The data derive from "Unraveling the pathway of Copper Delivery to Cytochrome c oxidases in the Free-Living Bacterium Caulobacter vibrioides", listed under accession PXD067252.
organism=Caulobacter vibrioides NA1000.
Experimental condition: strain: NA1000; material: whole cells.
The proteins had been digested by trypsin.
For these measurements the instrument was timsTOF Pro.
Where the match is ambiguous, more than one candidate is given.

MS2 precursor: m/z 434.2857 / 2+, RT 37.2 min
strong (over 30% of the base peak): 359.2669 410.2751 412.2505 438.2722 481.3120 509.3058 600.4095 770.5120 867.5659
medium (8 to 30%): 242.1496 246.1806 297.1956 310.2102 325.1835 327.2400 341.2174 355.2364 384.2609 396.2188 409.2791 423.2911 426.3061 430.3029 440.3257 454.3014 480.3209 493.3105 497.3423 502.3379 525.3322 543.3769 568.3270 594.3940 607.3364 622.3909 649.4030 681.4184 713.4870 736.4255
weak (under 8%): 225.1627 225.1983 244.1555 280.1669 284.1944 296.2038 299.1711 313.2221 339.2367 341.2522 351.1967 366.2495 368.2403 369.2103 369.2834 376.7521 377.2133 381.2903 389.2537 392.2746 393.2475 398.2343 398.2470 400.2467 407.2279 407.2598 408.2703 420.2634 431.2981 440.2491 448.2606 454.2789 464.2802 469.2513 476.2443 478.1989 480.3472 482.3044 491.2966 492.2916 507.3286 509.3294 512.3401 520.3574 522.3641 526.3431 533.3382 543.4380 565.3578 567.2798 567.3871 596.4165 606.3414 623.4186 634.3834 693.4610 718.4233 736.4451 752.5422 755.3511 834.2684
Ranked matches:
#1 PGLGLALVK (confidence 0.99)
Mods: none; Formula: C41H74N10O10; Theoretical neutral mass: 866.5589 Da; Error: -2.4 ppm; Bonds covered: 7 of 8; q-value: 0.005; From protein: Sensor protein DivL (divL, Q9RQQ9); Taxon: Caulobacter vibrioides; Measured neutral mass: 866.557 Da
Fragment ions:
- y_2 +VK, 246.1806
- y_3 +L, 359.2669
- y_4 +A, 430.3029
- y_5 +L, 543.3769
- y_6 +G, 600.4095
- y_7 +L, 713.4870
- y_8 +G, 770.5120
- b_4, 325.1835
- b_5 +L, 438.2722
- b_6 +A, 509.3058
- b_7 +L, 622.3909
- y_3-H2O, 341.2522
- b_5-H2O, 420.2634
- b_6-H2O, 491.2966
- a_5, 410.2751
- a_6, 481.3120
- a_7, 594.3940
- precursor, 867.5659
- int. GLA, 242.1496
- int. LGL, 284.1944
- int. GLGL, 341.2174